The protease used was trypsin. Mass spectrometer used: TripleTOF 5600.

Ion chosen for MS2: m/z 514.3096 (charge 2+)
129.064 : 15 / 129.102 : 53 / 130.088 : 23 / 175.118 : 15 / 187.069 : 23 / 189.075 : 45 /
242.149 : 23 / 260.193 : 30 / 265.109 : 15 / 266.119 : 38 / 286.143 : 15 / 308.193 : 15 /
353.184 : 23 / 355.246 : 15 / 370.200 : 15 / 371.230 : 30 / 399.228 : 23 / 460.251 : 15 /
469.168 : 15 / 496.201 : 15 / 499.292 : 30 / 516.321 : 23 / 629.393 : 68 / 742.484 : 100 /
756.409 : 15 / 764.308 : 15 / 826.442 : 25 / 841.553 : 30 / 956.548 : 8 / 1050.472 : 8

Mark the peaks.
129.102	y1-H2O
130.088	y1-NH3
187.069	b2
242.149	int LQ
260.193	y2
286.143	b3
371.230	y3-NH3
399.228	b4
499.292	y4-NH3
516.321	y4
629.393	y5
742.484	y6
841.553	y7

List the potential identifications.
ADVILQQLK
Reliability: confident, 99%
Next best: -

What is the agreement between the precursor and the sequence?
Since the calculated m/z is 514.3109, the error works out to -2.6 ppm.